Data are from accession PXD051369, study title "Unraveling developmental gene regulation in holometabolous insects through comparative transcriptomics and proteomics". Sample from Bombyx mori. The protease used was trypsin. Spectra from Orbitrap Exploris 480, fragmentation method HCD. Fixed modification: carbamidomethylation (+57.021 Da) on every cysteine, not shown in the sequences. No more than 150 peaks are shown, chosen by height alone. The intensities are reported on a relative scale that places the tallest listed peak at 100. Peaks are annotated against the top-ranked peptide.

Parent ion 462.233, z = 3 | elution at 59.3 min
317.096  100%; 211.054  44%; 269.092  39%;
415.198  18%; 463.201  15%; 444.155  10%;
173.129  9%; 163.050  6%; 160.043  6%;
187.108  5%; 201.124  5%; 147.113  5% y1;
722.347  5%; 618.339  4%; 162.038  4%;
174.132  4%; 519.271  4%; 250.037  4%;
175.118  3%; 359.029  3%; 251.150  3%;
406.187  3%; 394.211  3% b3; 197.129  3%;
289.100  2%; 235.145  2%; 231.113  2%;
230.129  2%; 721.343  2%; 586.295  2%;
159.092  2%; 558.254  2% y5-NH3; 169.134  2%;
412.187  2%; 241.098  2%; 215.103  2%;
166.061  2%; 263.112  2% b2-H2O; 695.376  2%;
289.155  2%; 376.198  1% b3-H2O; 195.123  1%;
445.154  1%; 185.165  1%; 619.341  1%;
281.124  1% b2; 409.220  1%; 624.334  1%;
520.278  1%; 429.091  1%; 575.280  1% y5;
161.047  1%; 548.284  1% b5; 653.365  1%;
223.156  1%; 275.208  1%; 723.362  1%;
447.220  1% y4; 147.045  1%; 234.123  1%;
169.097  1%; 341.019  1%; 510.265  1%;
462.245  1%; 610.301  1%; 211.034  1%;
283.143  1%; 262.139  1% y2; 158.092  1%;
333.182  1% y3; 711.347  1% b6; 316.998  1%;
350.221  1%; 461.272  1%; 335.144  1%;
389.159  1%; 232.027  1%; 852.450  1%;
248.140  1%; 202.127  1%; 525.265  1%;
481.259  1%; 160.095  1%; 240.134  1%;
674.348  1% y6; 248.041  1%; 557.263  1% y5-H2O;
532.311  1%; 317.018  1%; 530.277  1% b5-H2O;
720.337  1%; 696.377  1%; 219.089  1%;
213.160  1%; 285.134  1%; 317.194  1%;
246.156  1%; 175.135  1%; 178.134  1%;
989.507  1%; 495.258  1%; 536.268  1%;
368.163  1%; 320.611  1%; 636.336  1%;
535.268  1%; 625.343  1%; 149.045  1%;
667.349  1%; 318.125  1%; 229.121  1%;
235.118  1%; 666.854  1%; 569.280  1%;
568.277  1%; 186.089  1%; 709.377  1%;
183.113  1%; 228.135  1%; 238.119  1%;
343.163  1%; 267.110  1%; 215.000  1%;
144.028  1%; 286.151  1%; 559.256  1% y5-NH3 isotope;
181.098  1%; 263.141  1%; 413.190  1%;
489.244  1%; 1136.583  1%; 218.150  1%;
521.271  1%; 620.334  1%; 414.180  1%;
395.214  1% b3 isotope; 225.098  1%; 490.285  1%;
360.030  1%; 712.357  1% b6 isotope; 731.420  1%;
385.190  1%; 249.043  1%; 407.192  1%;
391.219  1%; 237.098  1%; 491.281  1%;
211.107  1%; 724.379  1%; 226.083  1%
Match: (ac)-THLPGYVQNADK
Confidence in the match: possible, 40%
Measured neutral mass: 1383.677 Da